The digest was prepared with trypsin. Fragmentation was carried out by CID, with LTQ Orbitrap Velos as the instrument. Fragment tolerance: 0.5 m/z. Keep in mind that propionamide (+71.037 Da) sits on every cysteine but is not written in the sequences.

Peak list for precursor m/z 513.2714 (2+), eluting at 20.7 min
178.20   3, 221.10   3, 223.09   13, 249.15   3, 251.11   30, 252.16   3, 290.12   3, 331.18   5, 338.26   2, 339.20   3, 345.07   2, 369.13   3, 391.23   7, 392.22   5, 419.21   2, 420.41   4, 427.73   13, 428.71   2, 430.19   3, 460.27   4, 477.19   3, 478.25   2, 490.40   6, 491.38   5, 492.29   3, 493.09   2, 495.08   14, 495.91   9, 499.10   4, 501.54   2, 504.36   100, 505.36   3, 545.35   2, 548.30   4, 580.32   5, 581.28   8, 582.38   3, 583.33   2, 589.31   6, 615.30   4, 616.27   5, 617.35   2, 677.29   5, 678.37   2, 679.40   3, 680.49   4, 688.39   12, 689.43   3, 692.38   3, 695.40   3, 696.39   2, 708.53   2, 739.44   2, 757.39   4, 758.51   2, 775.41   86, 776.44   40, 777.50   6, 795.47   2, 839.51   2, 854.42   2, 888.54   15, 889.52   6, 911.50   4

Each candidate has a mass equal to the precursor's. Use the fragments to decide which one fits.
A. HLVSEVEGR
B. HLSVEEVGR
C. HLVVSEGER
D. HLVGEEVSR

Chosen: B (HLSVEEVGR).

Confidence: secure
Peak assignments: 504.36 [precursor-18(2+)] | 775.41 [y7] | 776.44 [y7 13C] | 251.11 [b2] | 888.54 [y8] | 223.09 [a2] | 688.39 [y6] | 589.31 [y5] | 889.52 [y8 13C] | 331.18 [y3] | 677.29 [b6-18] | 548.30 [b5-18] | 757.39 [y7-18] | 460.27 [y4] | 695.40 [b6] | 689.43 [y6 13C] | 419.21 [b4-18] | 338.26 [b3] | 678.37 [b6-18 13C]